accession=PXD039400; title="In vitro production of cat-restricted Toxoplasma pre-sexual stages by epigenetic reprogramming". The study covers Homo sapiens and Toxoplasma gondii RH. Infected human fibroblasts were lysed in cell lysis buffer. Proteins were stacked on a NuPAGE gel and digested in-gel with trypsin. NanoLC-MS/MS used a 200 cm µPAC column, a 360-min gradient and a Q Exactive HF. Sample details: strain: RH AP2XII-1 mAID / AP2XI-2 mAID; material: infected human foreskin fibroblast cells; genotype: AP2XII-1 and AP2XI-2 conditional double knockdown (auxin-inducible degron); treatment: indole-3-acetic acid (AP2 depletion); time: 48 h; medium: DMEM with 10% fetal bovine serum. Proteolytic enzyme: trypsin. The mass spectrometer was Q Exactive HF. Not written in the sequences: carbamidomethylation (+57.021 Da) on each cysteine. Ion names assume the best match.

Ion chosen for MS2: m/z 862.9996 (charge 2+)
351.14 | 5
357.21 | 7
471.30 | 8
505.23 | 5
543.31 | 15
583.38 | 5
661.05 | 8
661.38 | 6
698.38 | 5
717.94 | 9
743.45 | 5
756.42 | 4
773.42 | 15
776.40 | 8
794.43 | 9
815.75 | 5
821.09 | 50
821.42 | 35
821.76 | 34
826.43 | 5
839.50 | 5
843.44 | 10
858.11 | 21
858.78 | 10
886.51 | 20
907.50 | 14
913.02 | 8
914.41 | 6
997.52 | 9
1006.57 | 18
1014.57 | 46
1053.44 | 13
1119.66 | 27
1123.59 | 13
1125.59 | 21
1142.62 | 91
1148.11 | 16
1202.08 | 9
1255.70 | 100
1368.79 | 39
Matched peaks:
| m/z | ion |
|---|---|
| 1255.70 | y10 |
| 1142.62 | y9 |
| 1014.57 | y8 |
| 1368.79 | y11 |
| 1125.59 | y9-NH3 |
| 886.51 | y7 |
| 773.42 | y6 |
| 357.21 | b3 |
| 839.50 | b7 |
| 583.38 | b5 |
First choice: KDLLLQQLNLLEER
Posterior probability: 90%
PTMs: none
Calculated mass: 1723.9832 Da
Error: +0.8 ppm
Matched intensity: 47%
Cleavages seen: 6 of 13
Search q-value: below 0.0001
From protein: methionine--tRNA ligase (BN1205_083160, B9QDZ9)
Protein's organism: Toxoplasma gondii
Precursor neutral mass: 1723.985 Da
Stretches of unproven order: K1-L3, N9-R14